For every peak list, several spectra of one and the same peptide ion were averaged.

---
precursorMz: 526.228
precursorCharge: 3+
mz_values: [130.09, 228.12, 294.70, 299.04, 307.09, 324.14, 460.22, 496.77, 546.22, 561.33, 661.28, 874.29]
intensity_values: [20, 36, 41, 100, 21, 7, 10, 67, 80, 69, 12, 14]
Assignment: YYEETGMDEQRR (very likely)
PTMs: none; Elemental formula: C65H97N19O25S; Share of listed intensity explained: 61%; Cleavages seen: 4 of 11; Order not fixed by the main ion series: Y1-E3, T5-M7, E9-R12
Ions assigned:
y4++	294.70
y8++	496.77
y9++ +E	561.33
b7	874.29
a2	299.04

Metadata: Source species: Zea mays. The fragments were produced by HCD. MS2 resolution: low (0.5 m/z tolerance).